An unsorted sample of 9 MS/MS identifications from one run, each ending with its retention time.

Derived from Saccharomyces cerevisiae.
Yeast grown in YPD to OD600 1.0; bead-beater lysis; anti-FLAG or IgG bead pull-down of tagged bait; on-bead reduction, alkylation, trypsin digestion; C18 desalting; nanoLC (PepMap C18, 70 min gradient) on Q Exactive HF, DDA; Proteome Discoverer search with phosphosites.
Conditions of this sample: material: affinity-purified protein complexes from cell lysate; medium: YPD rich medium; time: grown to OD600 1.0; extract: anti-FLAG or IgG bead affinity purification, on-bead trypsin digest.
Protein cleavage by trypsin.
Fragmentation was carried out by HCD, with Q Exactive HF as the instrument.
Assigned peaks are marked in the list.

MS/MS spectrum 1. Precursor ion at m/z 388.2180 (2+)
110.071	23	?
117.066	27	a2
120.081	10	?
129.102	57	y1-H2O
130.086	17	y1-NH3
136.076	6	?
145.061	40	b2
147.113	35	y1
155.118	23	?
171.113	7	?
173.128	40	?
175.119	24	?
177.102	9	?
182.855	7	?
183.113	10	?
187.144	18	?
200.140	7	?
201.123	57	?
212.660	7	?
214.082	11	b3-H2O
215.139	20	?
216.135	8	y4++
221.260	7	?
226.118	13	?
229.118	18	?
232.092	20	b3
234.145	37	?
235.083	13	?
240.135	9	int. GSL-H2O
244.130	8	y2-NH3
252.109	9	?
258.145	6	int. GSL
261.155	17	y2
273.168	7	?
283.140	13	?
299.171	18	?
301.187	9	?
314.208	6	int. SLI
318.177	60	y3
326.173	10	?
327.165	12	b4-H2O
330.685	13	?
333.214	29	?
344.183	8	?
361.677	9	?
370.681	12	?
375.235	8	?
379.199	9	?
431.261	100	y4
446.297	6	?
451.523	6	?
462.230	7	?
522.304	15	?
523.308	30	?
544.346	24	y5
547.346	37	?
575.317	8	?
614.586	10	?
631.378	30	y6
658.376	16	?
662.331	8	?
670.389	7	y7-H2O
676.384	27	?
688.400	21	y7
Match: SGSLIGNK
Confidence: 99%
Other possibilities: none in contention
Recorded at 7.3 min

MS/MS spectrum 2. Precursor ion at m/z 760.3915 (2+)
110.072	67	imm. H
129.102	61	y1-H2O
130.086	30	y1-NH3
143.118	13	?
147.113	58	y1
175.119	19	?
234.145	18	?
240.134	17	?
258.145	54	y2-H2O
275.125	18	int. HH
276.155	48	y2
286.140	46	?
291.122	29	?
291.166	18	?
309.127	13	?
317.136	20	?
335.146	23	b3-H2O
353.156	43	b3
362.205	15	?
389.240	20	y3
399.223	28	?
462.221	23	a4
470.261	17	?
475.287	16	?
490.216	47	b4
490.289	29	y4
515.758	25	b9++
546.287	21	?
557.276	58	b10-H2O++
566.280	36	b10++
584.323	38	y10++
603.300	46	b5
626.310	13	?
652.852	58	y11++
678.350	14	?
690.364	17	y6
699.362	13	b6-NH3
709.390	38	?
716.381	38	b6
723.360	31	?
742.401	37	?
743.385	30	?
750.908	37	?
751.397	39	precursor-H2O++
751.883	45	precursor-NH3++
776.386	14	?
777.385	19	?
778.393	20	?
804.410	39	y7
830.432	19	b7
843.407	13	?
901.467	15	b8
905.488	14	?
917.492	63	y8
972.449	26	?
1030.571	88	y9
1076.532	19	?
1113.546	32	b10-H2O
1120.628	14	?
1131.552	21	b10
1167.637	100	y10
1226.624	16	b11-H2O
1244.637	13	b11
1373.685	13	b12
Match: NTHHLINAETIEK
Confidence: 90%
Other possibilities: none in contention
Recorded at 8.0 min

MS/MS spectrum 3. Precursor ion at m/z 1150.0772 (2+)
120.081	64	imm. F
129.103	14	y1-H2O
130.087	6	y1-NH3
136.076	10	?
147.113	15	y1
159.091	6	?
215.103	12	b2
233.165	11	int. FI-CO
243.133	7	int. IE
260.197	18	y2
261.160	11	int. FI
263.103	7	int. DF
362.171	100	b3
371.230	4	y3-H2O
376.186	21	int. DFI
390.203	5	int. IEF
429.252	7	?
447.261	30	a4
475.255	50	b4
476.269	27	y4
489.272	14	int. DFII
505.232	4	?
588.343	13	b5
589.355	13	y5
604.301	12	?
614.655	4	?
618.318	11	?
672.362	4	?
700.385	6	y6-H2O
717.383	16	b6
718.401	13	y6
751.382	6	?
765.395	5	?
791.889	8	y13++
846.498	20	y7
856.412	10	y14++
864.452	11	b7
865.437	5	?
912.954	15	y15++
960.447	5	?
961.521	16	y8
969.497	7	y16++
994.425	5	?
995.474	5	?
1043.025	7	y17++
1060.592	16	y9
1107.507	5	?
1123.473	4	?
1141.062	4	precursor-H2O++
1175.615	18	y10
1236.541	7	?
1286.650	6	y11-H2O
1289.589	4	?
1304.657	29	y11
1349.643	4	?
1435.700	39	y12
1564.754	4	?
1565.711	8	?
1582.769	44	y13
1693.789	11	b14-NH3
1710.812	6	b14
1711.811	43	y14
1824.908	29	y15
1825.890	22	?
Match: VDFIIEFMEDVDKEISEIK
Confidence: 99%
Other possibilities: none in contention
Recorded at 57.0 min

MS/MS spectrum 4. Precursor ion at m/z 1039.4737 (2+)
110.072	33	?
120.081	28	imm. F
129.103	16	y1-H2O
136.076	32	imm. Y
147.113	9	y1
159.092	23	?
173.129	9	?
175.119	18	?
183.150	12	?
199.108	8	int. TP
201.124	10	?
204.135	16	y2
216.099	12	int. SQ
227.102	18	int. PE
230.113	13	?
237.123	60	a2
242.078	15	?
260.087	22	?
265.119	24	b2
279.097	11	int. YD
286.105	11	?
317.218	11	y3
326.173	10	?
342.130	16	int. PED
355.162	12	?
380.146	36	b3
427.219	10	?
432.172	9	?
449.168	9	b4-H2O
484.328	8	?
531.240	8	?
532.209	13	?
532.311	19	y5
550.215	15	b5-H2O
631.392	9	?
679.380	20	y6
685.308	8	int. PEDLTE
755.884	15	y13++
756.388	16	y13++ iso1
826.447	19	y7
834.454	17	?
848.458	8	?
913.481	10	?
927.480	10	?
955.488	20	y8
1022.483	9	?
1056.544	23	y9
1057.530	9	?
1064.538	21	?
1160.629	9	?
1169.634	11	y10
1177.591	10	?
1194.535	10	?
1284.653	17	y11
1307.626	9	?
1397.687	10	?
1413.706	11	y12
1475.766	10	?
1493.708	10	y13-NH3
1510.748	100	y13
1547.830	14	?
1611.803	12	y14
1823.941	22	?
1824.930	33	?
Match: TYDSTPEDLTEFFSQIGK
Confidence: 90%
Other possibilities: none in contention
Recorded at 55.5 min

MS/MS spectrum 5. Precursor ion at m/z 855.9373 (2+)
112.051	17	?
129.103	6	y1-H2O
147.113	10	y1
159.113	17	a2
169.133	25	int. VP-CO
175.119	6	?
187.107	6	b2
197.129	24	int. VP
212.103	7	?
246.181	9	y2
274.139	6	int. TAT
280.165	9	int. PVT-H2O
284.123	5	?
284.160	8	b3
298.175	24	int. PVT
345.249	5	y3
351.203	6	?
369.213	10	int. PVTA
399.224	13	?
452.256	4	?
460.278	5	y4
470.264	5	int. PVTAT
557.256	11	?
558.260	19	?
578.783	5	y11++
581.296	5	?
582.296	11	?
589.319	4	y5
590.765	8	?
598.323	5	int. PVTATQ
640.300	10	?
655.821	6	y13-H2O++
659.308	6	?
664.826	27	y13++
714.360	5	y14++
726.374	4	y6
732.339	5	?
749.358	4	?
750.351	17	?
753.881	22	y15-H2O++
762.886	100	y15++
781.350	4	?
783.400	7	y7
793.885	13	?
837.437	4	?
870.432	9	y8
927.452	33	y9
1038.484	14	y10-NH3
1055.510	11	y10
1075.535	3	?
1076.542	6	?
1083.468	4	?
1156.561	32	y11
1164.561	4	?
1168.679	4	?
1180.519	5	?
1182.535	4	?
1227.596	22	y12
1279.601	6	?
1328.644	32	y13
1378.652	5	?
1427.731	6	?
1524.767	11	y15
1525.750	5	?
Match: SVPVTATQGSGHEDVVK
Confidence: 99%
Other possibilities: none in contention
Recorded at 8.0 min

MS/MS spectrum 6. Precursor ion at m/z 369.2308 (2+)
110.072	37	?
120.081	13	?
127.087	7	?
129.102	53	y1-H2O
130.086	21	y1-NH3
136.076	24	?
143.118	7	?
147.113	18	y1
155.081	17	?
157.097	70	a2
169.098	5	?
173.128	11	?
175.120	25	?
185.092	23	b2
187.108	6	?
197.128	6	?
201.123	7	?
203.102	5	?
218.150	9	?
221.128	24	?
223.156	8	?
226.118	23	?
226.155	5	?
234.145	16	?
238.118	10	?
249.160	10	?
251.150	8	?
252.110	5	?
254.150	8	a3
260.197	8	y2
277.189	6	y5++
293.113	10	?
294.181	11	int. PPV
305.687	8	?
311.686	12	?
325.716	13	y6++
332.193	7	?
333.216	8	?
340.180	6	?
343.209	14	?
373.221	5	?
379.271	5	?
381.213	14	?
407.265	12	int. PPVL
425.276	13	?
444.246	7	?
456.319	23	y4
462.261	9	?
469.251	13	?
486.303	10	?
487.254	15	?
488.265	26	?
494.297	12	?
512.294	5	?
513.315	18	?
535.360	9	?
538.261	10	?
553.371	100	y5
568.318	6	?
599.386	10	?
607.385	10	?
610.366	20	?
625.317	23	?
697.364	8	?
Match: SPPPVLK
Confidence: 98%
Other possibilities: none in contention
Recorded at 7.3 min

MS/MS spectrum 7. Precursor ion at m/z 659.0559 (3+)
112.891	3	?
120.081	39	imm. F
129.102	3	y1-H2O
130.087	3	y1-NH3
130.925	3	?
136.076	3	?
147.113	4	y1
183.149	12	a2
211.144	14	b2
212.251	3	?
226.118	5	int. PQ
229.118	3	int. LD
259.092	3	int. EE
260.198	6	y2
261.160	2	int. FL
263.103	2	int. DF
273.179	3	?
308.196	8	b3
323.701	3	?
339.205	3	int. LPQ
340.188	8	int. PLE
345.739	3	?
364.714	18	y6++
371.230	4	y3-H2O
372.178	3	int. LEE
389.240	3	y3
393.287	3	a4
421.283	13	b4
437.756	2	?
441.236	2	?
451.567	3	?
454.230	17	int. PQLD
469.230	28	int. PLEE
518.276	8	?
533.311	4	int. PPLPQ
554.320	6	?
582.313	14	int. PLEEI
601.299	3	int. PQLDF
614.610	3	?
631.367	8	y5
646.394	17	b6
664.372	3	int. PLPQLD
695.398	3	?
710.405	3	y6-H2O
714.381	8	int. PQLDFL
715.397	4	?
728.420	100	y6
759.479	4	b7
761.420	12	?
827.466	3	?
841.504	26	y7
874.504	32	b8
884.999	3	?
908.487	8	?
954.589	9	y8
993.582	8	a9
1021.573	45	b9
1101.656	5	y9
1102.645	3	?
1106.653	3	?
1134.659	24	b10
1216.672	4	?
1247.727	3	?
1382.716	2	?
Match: IPPLPQLDFLLPLEEIK
Confidence: 98%
Other possibilities: none in contention
Recorded at 56.8 min

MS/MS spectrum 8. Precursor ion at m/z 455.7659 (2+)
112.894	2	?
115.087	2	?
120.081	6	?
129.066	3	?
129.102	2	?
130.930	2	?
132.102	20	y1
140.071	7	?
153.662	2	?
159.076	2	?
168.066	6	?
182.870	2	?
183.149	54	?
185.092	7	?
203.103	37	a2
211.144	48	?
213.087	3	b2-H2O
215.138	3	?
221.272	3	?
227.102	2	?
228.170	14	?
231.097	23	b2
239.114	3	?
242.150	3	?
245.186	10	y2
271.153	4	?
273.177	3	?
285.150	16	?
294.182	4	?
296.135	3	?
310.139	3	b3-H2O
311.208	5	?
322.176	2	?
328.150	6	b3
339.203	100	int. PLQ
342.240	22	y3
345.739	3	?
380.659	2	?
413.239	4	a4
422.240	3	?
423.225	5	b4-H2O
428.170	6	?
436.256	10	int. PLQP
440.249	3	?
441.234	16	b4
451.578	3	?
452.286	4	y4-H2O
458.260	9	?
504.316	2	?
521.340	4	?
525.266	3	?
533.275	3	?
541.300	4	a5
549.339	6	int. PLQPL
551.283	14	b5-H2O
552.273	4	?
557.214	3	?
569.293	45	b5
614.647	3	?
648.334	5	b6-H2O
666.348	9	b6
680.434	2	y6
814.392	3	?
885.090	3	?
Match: TEPLQPLI
Confidence: 99%
Other possibilities: none in contention
Recorded at 34.6 min

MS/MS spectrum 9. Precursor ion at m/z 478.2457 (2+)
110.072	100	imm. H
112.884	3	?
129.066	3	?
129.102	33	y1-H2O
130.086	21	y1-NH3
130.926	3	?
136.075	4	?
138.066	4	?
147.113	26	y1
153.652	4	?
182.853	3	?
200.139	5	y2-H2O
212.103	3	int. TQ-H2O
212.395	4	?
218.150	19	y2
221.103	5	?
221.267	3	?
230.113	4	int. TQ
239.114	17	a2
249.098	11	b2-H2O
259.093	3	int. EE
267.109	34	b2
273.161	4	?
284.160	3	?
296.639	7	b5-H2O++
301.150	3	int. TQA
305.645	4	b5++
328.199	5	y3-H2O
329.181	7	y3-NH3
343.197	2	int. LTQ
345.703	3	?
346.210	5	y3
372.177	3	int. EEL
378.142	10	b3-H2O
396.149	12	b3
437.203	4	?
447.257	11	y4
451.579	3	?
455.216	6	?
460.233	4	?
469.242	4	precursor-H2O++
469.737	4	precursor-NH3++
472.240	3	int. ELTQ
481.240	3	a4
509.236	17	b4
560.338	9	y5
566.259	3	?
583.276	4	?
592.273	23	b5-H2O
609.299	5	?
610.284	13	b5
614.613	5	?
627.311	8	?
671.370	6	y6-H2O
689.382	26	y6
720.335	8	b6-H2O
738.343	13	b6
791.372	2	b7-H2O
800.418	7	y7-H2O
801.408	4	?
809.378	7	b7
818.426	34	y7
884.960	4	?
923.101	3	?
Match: HEELTQAK
Confidence: 99%
Other possibilities: none in contention
Recorded at 6.0 min